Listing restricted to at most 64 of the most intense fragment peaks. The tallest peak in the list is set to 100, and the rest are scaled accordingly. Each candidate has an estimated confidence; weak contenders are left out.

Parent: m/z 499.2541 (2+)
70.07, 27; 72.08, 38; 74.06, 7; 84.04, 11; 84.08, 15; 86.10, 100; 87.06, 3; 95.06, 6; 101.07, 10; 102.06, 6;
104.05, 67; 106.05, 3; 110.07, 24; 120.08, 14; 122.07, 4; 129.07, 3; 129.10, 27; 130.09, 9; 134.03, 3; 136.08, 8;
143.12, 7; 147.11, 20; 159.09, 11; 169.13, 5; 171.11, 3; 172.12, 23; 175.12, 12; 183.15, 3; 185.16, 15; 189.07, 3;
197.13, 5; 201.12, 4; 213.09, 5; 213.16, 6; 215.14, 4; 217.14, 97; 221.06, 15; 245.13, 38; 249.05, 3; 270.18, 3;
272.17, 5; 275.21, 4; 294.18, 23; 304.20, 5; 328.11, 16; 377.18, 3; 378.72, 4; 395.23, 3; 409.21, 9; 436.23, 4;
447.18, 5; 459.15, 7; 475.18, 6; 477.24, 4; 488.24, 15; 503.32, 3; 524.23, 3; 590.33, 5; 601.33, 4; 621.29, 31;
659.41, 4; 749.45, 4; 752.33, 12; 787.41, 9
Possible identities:
* SC[Carboxymethyl]TFQLLK, probability 40%
Peak labels: 74.06 -> Imm-T; 84.04 -> Imm-Q-17; 84.08 -> Imm-K-17; 86.10 -> Imm-L/I; 101.07 -> Imm-Q; 120.08 -> Imm-F; 129.10 -> y_1-18; 130.09 -> y_1-17; 147.11 -> y_1; 221.06 -> a_2; 249.05 -> b_2; 749.45 -> y_6

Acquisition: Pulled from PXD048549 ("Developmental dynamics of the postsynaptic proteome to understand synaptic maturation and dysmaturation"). The study covers Callithrix jacchus and Mus musculus. Postsynaptic density purified by differential and sucrose gradient centrifugation; reduction, carboxymethylation, desalting, trypsin digestion; nano-LC C18 250 min gradient on Q Exactive HF-X, positive mode, top-10 data-dependent acquisition, label-free quantification. Recorded for this sample: health: normal; time: adult; extract: postsynaptic density fraction. Proteins were subjected to digestion with trypsin. The mass spectrometer used was Q Exactive HF-X, with HCD as the fragmentation method.